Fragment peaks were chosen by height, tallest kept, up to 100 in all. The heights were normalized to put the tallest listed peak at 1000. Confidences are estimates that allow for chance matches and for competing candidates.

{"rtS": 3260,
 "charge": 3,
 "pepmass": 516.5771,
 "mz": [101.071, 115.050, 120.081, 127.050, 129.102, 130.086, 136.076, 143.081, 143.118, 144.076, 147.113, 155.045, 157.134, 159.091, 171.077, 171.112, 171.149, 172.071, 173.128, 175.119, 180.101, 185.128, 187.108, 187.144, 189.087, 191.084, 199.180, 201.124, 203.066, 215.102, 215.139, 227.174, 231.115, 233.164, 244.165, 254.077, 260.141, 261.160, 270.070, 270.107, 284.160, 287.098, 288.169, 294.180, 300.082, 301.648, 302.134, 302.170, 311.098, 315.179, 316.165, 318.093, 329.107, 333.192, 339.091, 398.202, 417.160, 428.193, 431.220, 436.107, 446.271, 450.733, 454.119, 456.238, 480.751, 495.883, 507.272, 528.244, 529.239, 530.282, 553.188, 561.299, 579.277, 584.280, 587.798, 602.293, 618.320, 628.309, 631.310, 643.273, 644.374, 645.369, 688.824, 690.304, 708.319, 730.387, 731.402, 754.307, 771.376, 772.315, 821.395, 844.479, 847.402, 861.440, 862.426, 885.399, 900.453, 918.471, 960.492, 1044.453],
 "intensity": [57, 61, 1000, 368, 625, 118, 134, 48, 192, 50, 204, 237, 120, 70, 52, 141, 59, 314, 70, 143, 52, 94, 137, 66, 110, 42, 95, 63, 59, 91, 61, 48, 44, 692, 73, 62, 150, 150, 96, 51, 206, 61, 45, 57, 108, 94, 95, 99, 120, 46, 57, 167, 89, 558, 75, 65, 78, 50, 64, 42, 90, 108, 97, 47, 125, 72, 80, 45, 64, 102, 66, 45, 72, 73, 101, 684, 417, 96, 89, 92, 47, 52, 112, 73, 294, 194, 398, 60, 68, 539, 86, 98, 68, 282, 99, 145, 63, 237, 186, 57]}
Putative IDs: {"GNDSDVVMKPGDWK": "confident"}
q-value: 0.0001; Protein: RanBP2-type domain-containing protein (AXG93_115s1750, A0A176W657); Residues: 476-489; Taxon: Marchantia polymorpha; Precursor neutral mass: 1546.709 Da
Labelled peaks: 129.102 = y1-18, 130.086 = y1-17, 144.076 = a2, 147.113 = y1, 155.045 = b2-17, 159.091 = imm(W), 172.071 = b2, 270.070 = b3-17, 270.107 = internal PGD, 287.098 = b3, 300.082 = internal DSD-18, 301.648 = y5^2+, 302.134 = internal SDV, 315.179 = y2-18, 316.165 = y2-17, 318.093 = internal DSD, 333.192 = y2, 398.202 = internal KPGD, 417.160 = internal DSDV, 431.220 = y7^2+, 480.751 = y8^2+, 530.282 = y9^2+, 584.280 = y5-18, 587.798 = y10^2+, 602.293 = y5, 631.310 = y11^2+, 688.824 = y12^2+, 730.387 = y6, 960.492 = y8
Probable co-eluting peptide: STIIGDSLAR (2+), giving 175.119 = y1, 189.087 = b2, 302.170 = b3, 446.271 = y4, 561.299 = y5, 618.320 = y6, 731.402 = y7

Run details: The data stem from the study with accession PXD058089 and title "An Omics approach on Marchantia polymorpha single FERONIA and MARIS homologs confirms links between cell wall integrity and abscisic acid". Sampled organism(s): Marchantia polymorpha. Digestion protease: trypsin. Acquired on Q Exactive Plus with HCD.